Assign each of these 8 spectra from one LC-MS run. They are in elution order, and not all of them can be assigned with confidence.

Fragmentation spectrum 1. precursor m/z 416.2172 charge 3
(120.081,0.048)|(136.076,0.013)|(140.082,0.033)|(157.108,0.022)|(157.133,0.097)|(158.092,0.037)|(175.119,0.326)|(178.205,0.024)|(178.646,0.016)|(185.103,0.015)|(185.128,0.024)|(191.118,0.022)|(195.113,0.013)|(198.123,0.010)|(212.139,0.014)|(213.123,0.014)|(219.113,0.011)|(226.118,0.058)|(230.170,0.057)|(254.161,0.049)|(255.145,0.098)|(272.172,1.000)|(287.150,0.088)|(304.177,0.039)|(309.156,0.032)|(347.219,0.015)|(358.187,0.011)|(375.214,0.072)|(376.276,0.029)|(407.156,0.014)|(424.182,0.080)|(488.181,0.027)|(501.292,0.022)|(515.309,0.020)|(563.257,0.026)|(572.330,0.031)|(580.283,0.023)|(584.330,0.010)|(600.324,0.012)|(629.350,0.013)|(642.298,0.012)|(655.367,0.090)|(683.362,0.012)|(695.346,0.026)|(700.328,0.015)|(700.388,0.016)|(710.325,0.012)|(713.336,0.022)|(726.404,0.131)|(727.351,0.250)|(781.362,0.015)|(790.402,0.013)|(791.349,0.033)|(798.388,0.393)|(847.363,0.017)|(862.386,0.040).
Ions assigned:
272.172 y2
175.119 y1
255.145 y2-NH3
157.133 a2
375.214 int AFR
226.118 int PQ
254.161 y2-H2O
120.081 immonium F
304.177 int FR
158.092 y1-NH3
488.181 int PQM[Oxidation]D
695.346 y6-CH4SO
185.128 b2
191.118 int AF-CO
157.108 y1-H2O
219.113 int AF
198.123 int PQ-CO
Putative peptide: LAFRPQM[Oxidation]DPR
Match confidence: 25%

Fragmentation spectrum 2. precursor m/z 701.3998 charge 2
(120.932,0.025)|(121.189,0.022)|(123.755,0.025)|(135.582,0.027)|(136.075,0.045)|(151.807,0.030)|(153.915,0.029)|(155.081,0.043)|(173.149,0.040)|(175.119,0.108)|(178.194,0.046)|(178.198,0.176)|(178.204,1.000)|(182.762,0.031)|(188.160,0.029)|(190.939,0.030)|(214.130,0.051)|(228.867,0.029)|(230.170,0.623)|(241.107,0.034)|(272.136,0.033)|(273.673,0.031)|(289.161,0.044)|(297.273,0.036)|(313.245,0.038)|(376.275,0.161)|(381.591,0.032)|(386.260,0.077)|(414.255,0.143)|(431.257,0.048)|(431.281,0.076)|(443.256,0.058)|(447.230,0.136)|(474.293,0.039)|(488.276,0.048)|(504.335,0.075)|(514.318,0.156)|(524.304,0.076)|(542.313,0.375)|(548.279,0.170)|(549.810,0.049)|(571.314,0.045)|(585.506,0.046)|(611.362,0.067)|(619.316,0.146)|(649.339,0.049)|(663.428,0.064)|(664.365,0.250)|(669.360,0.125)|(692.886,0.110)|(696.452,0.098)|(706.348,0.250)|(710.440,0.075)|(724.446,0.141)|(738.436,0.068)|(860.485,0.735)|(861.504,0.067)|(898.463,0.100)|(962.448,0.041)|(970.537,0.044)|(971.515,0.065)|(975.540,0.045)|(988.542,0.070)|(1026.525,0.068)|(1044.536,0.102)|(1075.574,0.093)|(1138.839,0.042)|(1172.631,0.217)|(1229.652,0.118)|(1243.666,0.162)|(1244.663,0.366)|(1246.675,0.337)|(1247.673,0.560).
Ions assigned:
860.485 y5
230.170 whole tag
542.313 b3
664.365 y3
376.275 y1
514.318 a3
414.255 b2
692.886 precursor-NH3^2
898.463 b6
1075.574 y7
386.260 a2
524.304 b3-H2O
504.335 y2
710.440 a5
988.542 y6
738.436 b5
1026.525 b7
971.515 y6-NH3
Putative peptide: [TMT6plex]-PSQPVC[Carbamidomethyl]QK[TMT6plex]
Match confidence: 99%
Intensity explained: 36%; Bonds covered: 6 of 7; Order not fixed by the main ion series: P4-V5

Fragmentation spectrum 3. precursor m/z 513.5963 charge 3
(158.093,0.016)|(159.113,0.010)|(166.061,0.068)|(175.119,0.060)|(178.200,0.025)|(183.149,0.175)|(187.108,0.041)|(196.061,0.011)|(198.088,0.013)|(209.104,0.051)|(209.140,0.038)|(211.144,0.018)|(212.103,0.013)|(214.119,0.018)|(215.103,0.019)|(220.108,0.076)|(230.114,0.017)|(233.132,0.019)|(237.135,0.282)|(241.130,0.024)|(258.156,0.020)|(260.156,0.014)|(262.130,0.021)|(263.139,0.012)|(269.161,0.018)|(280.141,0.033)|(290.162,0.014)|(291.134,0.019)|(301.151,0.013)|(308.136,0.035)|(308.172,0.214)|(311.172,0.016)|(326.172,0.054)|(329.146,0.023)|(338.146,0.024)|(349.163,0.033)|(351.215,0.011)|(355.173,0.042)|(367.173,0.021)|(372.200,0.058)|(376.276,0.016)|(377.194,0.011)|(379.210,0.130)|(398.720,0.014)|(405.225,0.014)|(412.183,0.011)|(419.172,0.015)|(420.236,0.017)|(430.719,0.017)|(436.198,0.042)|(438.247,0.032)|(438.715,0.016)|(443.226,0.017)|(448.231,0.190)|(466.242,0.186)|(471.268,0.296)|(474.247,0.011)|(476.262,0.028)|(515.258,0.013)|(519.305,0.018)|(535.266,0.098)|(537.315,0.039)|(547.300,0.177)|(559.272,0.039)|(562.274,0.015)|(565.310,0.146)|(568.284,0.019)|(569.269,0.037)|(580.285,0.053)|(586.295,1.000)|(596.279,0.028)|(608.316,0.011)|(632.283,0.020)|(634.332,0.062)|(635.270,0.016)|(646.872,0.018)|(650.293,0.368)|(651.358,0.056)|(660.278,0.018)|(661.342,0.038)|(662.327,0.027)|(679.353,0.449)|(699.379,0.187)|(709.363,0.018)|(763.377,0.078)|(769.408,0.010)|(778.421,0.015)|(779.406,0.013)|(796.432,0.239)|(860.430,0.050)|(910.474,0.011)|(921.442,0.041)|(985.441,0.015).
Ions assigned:
586.295 y5-CH4SO
679.353 b7
650.293 y5
471.268 y4-CH4SO
237.135 b2
796.432 y7-CH4SO
308.172 b3
448.231 b5-H2O
699.379 y6-CH4SO
466.242 b5
547.300 b6-H2O
183.149 int PI-CO
565.310 b6
379.210 b4
535.266 y4
763.377 y6
175.119 y1
372.200 y3-CH4SO
651.358 a7
326.172 int PID
209.104 int HA
860.430 y7
436.198 y3
187.108 int SV
537.315 a6
661.342 b7-H2O
209.140 a2
280.141 int HAA
438.247 a5
662.327 b7-NH3
329.146 int DVN
367.173 int HAAS
632.283 y5-H2O
258.156 y2-CH4SO
215.103 int DV
214.119 int VN
211.144 int PI
230.114 int AAS
430.719 y7^2
158.093 y1-NH3
311.172 int VNP
419.172 y3-NH3
398.720 y7-CH4SO^2
290.162 b3-H2O
212.103 int NP
301.151 int SVN
910.474 y8-CH4SO
351.215 a4
159.113 int SV-CO
Putative peptide: VHAASVNPIDVNM[Oxidation]R
Match confidence: 99%
Intensity explained: 83%; Bonds covered: 11 of 13; Order not fixed by the main ion series: V1-H2, N12-M13

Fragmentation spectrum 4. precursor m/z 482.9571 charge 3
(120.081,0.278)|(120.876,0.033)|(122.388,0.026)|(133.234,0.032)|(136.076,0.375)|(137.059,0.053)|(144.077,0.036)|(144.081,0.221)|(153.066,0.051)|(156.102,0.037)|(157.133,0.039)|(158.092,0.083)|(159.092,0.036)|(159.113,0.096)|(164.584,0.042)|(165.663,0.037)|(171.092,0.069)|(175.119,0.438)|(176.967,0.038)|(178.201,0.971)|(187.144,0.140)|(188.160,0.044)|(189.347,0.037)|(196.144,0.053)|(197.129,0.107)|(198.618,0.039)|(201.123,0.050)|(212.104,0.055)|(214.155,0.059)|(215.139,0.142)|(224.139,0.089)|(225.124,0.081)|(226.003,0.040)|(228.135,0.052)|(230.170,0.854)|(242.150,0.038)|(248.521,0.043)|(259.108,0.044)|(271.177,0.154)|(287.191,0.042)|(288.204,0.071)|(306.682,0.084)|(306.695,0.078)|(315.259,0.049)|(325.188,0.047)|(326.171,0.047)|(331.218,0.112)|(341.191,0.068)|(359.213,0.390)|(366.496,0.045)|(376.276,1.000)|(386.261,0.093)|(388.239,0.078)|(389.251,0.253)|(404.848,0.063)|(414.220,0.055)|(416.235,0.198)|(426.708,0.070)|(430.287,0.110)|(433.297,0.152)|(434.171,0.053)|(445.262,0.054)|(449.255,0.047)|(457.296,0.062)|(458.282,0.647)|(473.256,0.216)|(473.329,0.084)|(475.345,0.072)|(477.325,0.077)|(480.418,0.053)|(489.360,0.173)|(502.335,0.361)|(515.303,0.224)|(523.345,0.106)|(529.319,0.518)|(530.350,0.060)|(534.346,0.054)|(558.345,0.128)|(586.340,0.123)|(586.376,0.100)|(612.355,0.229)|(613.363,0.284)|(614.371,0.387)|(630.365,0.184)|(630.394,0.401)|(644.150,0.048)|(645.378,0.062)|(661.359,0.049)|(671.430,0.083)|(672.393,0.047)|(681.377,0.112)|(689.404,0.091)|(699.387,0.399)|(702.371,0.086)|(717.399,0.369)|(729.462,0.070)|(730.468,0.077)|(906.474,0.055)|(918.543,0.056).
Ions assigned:
230.170 whole tag
458.282 b2
529.319 b3
175.119 y1
630.394 y5
699.387 b5-H2O
359.213 b1
614.371 y5-NH3 isotope
717.399 b5
502.335 y4
613.363 y5-NH3
389.251 y3
612.355 b4-H2O
630.365 b4
271.177 y2-NH3
331.218 a1
430.287 a2
689.404 a5
158.092 y1-NH3
306.695 y5-H2O^2
730.468 y6 isotope
288.204 y2
729.462 y6
Putative peptide: [TMT6plex]-EVATSVQLTLR selected as M+1
Match confidence: 99%
Intensity explained: 45%; Bonds covered: 10 of 10; Order not fixed by the main ion series: none

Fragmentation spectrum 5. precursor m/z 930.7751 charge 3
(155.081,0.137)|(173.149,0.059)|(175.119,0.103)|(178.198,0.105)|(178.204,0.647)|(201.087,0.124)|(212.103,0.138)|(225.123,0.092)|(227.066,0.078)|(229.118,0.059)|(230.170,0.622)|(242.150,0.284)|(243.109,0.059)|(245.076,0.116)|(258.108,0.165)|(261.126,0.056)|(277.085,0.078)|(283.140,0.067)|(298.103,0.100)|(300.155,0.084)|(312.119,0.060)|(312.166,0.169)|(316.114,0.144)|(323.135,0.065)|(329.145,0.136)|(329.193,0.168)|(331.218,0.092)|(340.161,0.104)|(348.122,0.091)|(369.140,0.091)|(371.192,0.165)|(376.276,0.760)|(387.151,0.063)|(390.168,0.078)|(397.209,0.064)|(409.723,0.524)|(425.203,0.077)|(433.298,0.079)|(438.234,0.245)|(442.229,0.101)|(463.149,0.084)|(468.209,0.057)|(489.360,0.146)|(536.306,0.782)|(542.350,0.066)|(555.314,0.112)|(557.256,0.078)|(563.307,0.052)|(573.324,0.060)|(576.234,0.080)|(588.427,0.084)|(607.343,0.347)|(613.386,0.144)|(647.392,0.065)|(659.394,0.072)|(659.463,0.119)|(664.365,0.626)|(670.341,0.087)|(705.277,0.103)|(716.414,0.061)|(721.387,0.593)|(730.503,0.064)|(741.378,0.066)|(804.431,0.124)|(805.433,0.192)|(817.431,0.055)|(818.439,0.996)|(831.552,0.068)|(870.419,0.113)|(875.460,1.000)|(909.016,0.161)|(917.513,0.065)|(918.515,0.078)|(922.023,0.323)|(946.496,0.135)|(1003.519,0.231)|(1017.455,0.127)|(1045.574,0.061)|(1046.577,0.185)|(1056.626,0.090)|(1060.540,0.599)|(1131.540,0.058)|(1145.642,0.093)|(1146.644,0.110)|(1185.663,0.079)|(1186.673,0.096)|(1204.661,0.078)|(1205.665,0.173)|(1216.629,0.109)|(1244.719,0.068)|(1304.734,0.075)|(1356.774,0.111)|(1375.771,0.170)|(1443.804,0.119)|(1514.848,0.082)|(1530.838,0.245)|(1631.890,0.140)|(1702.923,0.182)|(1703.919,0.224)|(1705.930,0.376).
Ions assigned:
875.460 y7
818.439 y6
536.306 y2
376.276 y1
664.365 y4
230.170 whole tag
1060.540 y10
721.387 y5
409.723 y6^2
607.343 y3
242.150 b2
438.234 y7^2
1003.519 y9
258.108 int QE
371.192 b3
316.114 int DAE
212.103 int GPG
155.081 int GP
329.145 int QEA
946.496 y8
1017.455 b9
201.087 int EA
245.076 int ED
870.419 b8
555.314 b5
1216.629 y12
442.229 b4
298.103 int DAE-H2O
225.123 b2-NH3
348.122 int AEM[Oxidation]
670.341 b6
300.155 int ALD
463.149 int DAEM[Oxidation]
277.085 int EM[Oxidation]
227.066 int ED-H2O
390.168 int EM[Oxidation]L
425.203 b4-NH3
283.140 int GAGP
741.378 b7
229.118 int LD
243.109 int GGAG
261.126 int M[Oxidation]L
Putative peptide: LQEALDAEM[Oxidation]LEDEAGVGGAGPGGAC[Carbamidomethyl]K[TMT6plex]
Match confidence: 99%
Intensity explained: 60%; Bonds covered: 19 of 25; Order not fixed by the main ion series: L1-Q2, L10-A14, G15-V16

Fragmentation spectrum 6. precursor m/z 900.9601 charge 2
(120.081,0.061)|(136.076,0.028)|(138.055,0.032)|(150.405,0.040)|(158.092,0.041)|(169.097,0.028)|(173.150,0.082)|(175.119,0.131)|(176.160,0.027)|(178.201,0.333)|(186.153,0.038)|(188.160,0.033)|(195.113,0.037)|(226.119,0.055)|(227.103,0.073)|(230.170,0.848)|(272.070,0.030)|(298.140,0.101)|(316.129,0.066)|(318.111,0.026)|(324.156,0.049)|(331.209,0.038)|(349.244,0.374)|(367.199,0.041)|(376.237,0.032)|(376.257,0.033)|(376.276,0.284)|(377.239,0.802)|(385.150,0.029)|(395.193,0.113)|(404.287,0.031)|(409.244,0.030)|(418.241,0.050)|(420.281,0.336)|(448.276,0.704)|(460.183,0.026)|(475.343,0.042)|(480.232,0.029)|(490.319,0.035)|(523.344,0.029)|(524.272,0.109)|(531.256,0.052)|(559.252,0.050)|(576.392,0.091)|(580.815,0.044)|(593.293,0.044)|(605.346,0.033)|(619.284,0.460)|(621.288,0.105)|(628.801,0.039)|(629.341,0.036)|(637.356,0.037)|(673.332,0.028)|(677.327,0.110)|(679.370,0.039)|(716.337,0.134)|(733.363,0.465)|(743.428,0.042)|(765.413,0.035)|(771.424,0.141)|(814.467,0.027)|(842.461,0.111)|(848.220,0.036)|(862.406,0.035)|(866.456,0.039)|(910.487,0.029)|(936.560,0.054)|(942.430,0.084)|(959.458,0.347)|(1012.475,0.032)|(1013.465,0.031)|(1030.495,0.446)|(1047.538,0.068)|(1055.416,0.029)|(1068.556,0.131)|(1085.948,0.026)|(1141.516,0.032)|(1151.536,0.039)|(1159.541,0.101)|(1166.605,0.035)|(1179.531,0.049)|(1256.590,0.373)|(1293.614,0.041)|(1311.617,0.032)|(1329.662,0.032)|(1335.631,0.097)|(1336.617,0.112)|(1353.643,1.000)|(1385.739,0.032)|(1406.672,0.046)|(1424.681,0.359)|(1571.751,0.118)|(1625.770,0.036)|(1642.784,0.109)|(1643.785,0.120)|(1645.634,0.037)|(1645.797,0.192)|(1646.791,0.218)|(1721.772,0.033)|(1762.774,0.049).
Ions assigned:
1353.643 y12
230.170 whole tag
377.239 b1
448.276 b2
733.363 y6
619.284 y5-NH3
1030.495 y9
349.244 a1
1256.590 y11
1424.681 y13
959.458 y8
420.281 a2
771.424 b5
716.337 y6-NH3
175.119 y1
1068.556 b8
395.193 int APPE
1336.617 y12-NH3
842.461 b6
677.327 y12^2
621.288 int PPEAPE
298.140 int PEA
1159.541 y10
1335.631 y12-H2O
942.430 y8-NH3
227.103 int PE
316.129 int PW[Dioxidation]
120.081 immonium F
418.241 y4
559.252 int PW[Dioxidation]SGV
324.156 int PPE
1406.672 y13-H2O
743.428 a5
158.092 y1-NH3
628.801 y11^2
331.209 y3
195.113 int PP
862.406 y7
1013.465 y9-NH3
480.232 y8^2
169.097 int AP
814.467 a6
460.183 int PW[Dioxidation]SG
Putative peptide: [TMT6plex]-FAPPEAPEPW[Dioxidation]SGVR
Match confidence: 90%
Intensity explained: 72%; Bonds covered: 11 of 13; Order not fixed by the main ion series: P9-W10, G12-V13

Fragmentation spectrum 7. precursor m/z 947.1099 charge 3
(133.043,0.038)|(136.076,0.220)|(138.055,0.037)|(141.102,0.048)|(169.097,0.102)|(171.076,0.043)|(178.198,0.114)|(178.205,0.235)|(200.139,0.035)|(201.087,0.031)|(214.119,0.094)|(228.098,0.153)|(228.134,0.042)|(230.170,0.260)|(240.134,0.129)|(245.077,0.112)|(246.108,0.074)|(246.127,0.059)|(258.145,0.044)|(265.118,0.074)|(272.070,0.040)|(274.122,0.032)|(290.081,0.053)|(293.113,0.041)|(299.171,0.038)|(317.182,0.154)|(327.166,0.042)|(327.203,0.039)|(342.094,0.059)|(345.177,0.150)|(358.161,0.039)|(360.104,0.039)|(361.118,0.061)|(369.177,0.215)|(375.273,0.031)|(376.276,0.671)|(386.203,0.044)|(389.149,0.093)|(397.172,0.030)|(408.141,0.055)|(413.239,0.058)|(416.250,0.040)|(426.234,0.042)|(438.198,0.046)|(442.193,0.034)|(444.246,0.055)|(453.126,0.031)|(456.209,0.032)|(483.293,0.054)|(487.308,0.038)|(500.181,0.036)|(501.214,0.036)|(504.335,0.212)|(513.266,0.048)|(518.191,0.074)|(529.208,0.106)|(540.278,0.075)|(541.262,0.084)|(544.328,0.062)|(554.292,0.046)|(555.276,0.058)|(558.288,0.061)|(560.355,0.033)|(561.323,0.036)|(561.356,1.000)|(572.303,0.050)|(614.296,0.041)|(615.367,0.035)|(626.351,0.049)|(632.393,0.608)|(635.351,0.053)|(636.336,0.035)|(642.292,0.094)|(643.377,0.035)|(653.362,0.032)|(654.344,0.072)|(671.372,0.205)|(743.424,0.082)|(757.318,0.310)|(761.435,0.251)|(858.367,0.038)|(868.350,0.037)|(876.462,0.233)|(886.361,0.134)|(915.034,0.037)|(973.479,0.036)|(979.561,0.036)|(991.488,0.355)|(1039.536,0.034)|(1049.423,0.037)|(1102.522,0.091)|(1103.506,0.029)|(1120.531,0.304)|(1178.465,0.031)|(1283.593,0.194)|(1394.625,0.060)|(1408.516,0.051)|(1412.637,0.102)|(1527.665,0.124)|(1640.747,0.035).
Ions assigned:
561.356 y3
376.276 y1
632.393 y4
991.488 y7
1120.531 y8
230.170 whole tag
761.435 y5
876.462 y6
136.076 immonium Y
369.177 int PAAE
504.335 y2
671.372 b7
1283.593 y9
317.182 a4
228.098 b3-H2O
345.177 b4
240.134 int PAA
1527.665 y11
245.077 int DE
529.208 int PAAEC[Carbamidomethyl]
169.097 int PA
1412.637 y10
642.292 int PAAEC[Carbamidomethyl]L
214.119 int VN
389.149 int C[Carbamidomethyl]LD
1102.522 y8-H2O
541.262 b6-NH3
743.424 y5-H2O
540.278 b6-H2O
246.108 b3
518.191 int EC[Carbamidomethyl]LD
265.118 int EY-CO
654.344 b7-NH3
544.328 y3-NH3
558.288 b6
361.118 int AEC[Carbamidomethyl]
1394.625 y10-H2O
342.094 int EDD-H2O
246.127 int C[Carbamidomethyl]L-CO
444.246 b5
408.141 int DEY
290.081 int EC[Carbamidomethyl]
141.102 int PA-CO
258.145 int TGV
171.076 b2-H2O
426.234 b5-H2O
327.166 b4-H2O
228.134 int NI
293.113 int EY
416.250 a5
272.070 int EC[Carbamidomethyl]-H2O
327.203 int VNI
358.161 int LDE
360.104 int EDD
133.043 immonium C(cam)
487.308 y2-NH3
973.479 y7-H2O
1640.747 y12
200.139 int NI-CO
643.377 a7
615.367 y4-NH3
1039.536 b11
653.362 b7-H2O
274.122 int C[Carbamidomethyl]L
201.087 int AE
1103.506 y8-NH3
Putative peptide: STGVVNIPAAEC[Carbamidomethyl]LDEYEDDEAGQK[TMT6plex]
Match confidence: 99%
Intensity explained: 80%; Bonds covered: 18 of 23; Order not fixed by the main ion series: S1-G3, P8-E11

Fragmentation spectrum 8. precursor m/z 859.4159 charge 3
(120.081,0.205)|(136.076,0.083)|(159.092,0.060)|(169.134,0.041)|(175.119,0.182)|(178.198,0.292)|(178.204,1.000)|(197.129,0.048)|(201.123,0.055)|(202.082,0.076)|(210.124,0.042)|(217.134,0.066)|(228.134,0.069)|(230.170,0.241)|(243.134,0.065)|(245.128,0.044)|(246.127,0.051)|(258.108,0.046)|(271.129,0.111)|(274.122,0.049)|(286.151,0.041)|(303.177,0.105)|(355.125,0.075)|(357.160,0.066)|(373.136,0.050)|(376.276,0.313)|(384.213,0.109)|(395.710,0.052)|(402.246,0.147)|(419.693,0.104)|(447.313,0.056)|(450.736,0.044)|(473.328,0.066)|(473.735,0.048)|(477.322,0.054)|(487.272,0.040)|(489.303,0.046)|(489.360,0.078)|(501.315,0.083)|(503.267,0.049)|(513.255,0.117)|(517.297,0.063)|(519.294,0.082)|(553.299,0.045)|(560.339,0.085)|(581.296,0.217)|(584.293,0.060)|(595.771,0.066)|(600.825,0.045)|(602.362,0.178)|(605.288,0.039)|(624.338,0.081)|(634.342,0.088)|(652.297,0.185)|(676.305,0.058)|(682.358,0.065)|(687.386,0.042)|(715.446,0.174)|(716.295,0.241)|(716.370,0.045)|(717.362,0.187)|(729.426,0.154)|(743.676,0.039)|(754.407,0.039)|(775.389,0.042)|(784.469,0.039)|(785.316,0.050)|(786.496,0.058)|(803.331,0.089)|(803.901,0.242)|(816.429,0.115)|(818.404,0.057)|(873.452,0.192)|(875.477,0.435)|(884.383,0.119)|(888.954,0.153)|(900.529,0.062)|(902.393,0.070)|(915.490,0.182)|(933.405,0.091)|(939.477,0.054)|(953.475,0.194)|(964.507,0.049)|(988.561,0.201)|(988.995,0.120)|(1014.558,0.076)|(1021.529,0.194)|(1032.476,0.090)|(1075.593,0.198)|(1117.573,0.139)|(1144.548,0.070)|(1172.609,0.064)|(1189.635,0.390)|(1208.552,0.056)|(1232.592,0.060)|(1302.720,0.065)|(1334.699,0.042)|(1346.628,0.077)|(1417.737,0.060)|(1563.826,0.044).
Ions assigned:
875.477 y7
1189.635 y10
716.295 b4
230.170 whole tag
120.081 immonium F
988.561 y8
1075.593 y9
175.119 y1
602.362 y5
715.446 y6
402.246 y3
884.383 b6-H2O
303.177 y2
803.331 b5
501.315 y4
355.125 int QED-H2O
902.393 b6
1302.720 y11
1172.609 y10-NH3
1417.737 y12
373.136 int QED
785.316 b5-H2O
286.151 y2-NH3
Putative peptide: [TMT6plex]-MGFC[Trioxidation]SVQEDINSLC[Carbamidomethyl]LTVVQR
Match confidence: 85%
Intensity explained: 31%; Bonds covered: 15 of 19; Order not fixed by the main ion series: M1-C4, Q7-E8

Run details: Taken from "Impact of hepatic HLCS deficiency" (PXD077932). The analysed material came from Mus musculus. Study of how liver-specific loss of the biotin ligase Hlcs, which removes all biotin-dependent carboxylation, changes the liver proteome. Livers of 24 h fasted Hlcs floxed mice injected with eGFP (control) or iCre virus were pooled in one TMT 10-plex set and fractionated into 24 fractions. Sample conditions: run type: fraction series; material: liver; genotype: Hlcs floxed; time: 24 h fasted; tmt mix: eGFP-injected control and iCre-injected Hlcs liver knockout; fraction: 2. Digestion was done with trypsin. Spectra were acquired by HCD fragmentation; the instrument was Orbitrap Fusion Lumos.